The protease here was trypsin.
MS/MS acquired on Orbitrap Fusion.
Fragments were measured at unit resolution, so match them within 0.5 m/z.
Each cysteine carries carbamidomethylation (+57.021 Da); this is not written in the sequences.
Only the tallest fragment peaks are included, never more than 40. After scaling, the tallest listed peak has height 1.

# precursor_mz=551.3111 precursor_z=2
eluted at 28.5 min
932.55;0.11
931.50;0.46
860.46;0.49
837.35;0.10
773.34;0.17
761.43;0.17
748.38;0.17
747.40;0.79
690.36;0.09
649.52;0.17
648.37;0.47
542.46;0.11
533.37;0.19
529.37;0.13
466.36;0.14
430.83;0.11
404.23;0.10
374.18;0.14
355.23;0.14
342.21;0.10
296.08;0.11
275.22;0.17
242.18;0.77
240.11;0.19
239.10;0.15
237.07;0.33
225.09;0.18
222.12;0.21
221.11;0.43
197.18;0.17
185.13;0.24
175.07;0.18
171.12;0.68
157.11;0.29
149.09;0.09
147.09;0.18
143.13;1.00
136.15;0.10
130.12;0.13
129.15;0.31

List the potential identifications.
  GLALVDEEKK: 0.99

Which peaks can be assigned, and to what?
143.13: a2+
747.40: y6+
242.18: b3+
171.12: b2+
860.46: y7+
648.37: y5+
931.50: y8+
129.15: y1-H2O+
533.37: y4+
147.09: y1+
275.22: y2+
748.38: y6+ isotope
649.52: y5+ isotope
374.18: y6++
355.23: b4+
466.36: y8++
932.55: y8+ isotope
542.46: parent-H2O++
430.83: y7++
404.23: y3+

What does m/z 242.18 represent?
For m/z 242.18, the assignment is b3+: the first 3 residues (GLA), charge 1+.